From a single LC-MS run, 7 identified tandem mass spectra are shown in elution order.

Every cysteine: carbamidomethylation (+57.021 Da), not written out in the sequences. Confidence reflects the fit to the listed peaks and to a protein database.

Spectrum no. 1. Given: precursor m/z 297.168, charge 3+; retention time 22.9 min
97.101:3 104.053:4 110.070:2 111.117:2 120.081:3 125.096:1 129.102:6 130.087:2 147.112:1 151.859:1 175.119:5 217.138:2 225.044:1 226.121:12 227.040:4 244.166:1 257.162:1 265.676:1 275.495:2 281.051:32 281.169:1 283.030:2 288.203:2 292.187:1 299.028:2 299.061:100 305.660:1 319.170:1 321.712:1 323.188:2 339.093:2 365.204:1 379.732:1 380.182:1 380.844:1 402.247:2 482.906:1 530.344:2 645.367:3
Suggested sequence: MIDKNLR
How sure: 0.90
Elemental formula: C37H68N12O11S | Bonds covered: 6 of 6 | Observed mass: 888.482 Da | Residues whose order the peaks leave open: none
Assignments: y1 at 175.119, y2 at 288.203, y3 at 402.247, y4 at 530.344, y4^2+ at 265.676, y5 at 645.367, y5^2+ at 323.188, y6^2+ at 379.732, y4-NH3^2+ at 257.162, a2 at 217.138, immonium M at 104.053

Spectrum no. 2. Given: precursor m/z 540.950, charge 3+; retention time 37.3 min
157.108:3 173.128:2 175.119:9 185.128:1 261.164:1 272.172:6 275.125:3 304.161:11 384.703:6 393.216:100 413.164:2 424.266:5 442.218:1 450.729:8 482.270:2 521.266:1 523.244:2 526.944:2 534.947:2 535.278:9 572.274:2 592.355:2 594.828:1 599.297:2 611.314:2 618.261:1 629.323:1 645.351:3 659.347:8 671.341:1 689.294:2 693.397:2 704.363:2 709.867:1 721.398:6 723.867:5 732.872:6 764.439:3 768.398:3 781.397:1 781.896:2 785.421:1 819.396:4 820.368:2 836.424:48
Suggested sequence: RGPLPAEDPVREER
How sure: 0.99
Elemental formula: C68H113N23O23 | Bonds covered: 10 of 13 | Observed mass: 1619.828 Da | Residues whose order the peaks leave open: P3-L4, P9-R11
Assignments: y1 at 175.119, y2 at 304.161, y6 at 785.421, y6^2+ at 393.216, y7^2+ at 450.729, y10^2+ at 599.297, y12^2+ at 704.363, y13^2+ at 732.872, b4 at 424.266, b5^2+ at 261.164, b6 at 592.355, b7 at 721.398, b8 at 836.424, b11^2+ at 594.828, b12^2+ at 659.347, b13^2+ at 723.867, y1-H2O at 157.108, y4-NH3 at 572.274, y5-NH3 at 671.341, y6-NH3 at 768.398, y6-NH3^2+ at 384.703, y7-NH3^2+ at 442.218, b8-NH3 at 819.396, precursor-H2O^3+ at 534.947, precursor-NH3^3+ at 535.278, int PAED at 413.164, int PVRE at 482.270, int PVREE at 611.314

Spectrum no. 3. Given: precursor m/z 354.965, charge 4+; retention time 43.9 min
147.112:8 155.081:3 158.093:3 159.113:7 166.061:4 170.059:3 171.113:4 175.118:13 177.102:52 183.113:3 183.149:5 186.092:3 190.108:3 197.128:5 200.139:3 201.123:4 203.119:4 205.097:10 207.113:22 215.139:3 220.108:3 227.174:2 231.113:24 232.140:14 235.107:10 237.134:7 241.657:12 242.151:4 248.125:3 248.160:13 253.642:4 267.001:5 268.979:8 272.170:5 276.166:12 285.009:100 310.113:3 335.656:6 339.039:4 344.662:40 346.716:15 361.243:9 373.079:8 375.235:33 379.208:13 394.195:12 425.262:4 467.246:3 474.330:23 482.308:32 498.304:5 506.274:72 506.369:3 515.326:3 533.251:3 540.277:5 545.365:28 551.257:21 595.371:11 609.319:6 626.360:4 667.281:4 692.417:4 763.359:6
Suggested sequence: KQLQQVPGLLHR
How sure: 0.90
Elemental formula: C63H109N21O16 | Bonds covered: 6 of 11 | Observed mass: 1415.831 Da | Residues whose order the peaks leave open: K1-Q4, G8-L9, L10-H11
Assignments: y1 at 175.118, y3 at 425.262, y5 at 595.371, y6 at 692.417, y6^2+ at 346.716, b4 at 498.304, b5 at 626.360, y1-NH3 at 158.093

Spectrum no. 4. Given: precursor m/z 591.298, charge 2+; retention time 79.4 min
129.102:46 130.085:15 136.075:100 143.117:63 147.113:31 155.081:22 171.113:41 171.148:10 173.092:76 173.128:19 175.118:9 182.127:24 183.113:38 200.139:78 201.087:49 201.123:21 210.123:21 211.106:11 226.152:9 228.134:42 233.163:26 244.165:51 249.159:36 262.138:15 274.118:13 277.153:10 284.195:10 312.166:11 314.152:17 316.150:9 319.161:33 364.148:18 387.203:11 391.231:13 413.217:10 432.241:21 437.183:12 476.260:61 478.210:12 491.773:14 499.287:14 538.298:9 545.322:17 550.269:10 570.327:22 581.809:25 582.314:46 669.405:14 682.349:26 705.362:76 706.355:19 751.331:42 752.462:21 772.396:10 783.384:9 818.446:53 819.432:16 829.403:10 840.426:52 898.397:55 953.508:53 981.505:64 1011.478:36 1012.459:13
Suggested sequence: AEYLCLIGDK
How sure: 0.99
Elemental formula: C52H84N12O17S | Bonds covered: 8 of 9 | Observed mass: 1180.581 Da | Residues whose order the peaks leave open: A1-E2
Assignments: y1 at 147.113, y2 at 262.138, y3 at 319.161, y4 at 432.241, y5 at 545.322, y6 at 705.362, y7 at 818.446, y8 at 981.505, b2 at 201.087, b3 at 364.148, y1-H2O at 129.102, y1-NH3 at 130.085, a2 at 173.092, int LIG at 284.195, int LCL at 387.203, int YLC at 437.183, int YLCL at 550.269, immonium Y at 136.075
Likely also present: QVIGTGSFFPK, 2+, precursor 590.82. Ions: b2 at 228.134, y2 at 244.165, y3 at 391.231, b5 at 499.287, y4 at 538.298, y8 at 840.426, y9 at 953.508

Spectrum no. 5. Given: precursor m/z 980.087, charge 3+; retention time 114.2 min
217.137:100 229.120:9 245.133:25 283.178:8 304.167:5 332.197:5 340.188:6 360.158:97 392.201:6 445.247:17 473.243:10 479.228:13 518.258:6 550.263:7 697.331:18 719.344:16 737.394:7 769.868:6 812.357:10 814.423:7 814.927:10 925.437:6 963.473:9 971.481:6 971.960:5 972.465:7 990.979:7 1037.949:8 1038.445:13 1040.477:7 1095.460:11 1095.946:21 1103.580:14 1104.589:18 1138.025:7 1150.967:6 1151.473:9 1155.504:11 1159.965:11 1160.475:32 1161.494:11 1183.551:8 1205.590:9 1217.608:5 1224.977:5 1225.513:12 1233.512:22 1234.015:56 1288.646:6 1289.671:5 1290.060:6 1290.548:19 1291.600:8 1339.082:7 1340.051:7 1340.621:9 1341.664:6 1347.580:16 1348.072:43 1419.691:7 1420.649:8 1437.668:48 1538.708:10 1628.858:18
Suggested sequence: MIDIFEDDNCFTPGKDDIDFASNMK
How sure: 0.99
Elemental formula: C126H188N30O45S3 | Bonds covered: 17 of 24 | Observed mass: 2937.239 Da | Residues whose order the peaks leave open: M1-I2, D8-F11, G14-K15, N23-K25
Assignments: y3 at 392.201, y4 at 479.228, y5 at 550.263, y6 at 697.331, y7 at 812.357, y8 at 925.437, y9 at 1040.477, y10 at 1155.504, y12 at 1340.621, y13 at 1437.668, y13^2+ at 719.344, y14 at 1538.708, y14^2+ at 769.868, y18^2+ at 1037.949, y19^2+ at 1095.460, y20^2+ at 1159.965, y21^2+ at 1233.512, y22^2+ at 1290.060, y23^2+ at 1347.580, b2 at 245.133, b3 at 360.158, b4 at 473.243, y13-NH3 at 1420.649, y20-H2O^2+ at 1150.967, y20-NH3^2+ at 1151.473, y23-NH3^2+ at 1339.082, a2 at 217.137, a4 at 445.247, int ID at 229.120, int PGK at 283.178, y18^2+ isotope at 1038.445, y21^2+ isotope at 1234.015, y23^2+ isotope at 1348.072

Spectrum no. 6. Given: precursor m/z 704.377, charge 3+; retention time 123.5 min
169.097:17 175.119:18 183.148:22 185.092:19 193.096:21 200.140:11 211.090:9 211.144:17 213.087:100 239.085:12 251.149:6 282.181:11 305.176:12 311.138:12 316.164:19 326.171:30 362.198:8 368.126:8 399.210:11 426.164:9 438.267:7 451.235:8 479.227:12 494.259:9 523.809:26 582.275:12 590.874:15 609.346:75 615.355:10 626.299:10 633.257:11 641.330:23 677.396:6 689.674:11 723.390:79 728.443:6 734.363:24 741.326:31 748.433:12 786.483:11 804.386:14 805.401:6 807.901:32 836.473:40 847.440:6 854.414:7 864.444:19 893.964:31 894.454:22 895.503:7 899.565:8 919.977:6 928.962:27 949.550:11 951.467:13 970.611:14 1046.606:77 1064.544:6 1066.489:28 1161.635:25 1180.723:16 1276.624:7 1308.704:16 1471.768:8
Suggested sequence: HLPPLGLEGSTNFAELLFR
How sure: 0.90
Elemental formula: C98H151N25O27 | Bonds covered: 7 of 18 | Observed mass: 2110.109 Da | Residues whose order the peaks leave open: H1-L2, P3-G6, E8-N12, E15-F18
Assignments: y1 at 175.119, y5 at 677.396, y6 at 748.433, y7 at 895.503, b2 at 251.149, b6 at 615.355, b7 at 728.443

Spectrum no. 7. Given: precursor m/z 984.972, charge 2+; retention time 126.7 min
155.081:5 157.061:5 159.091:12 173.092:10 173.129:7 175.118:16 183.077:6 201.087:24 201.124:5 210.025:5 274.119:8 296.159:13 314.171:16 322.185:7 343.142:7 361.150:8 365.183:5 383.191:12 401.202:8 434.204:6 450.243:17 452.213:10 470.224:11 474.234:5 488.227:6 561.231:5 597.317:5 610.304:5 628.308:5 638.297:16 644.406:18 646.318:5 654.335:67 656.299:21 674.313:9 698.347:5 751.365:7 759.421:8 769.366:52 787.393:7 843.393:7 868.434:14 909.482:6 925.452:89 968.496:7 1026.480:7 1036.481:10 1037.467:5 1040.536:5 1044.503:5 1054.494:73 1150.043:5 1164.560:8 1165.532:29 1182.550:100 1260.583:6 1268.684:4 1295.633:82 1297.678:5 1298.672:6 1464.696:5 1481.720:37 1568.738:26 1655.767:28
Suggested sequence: EALSSWLQEGVDGFQFR
How sure: 0.99
Elemental formula: C89H129N23O28 | Bonds covered: 15 of 16 | Observed mass: 1967.929 Da | Residues whose order the peaks leave open: E1-A2
Assignments: y1 at 175.118, y2 at 322.185, y3 at 450.243, y4 at 597.317, y5 at 654.335, y6 at 769.366, y7 at 868.434, y8 at 925.452, y9 at 1054.494, y10 at 1182.550, y11 at 1295.633, y12 at 1481.720, y13 at 1568.738, y14 at 1655.767, b2 at 201.087, b3 at 314.171, b4 at 401.202, b5 at 488.227, b6 at 674.313, b7 at 787.393, b9 at 1044.503, y6-H2O at 751.365, y9-H2O at 1036.481, y9-NH3 at 1037.467, y10-H2O at 1164.560, y10-NH3 at 1165.532, y12-NH3 at 1464.696, b2-H2O at 183.077, b3-H2O at 296.159, b4-H2O at 383.191, b5-H2O at 470.224, b6-H2O at 656.299, b9-H2O at 1026.480, a2 at 173.092, a6 at 646.318, int LS-CO at 173.129, int LS at 201.124, int SW at 274.119, int SSW-H2O at 343.142, int SSW at 361.150, int LSSW at 474.234, immonium W at 159.091

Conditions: Biological source: Cricetulus griseus. Sample details: strain: CHO-K1 (monoclonal antibody producing); material: cells; medium: SFM-II; treatment: 37 °C (no shift). Digested with trypsin. Mass spectrometer: Orbitrap Eclipse. Fragmentation method: HCD.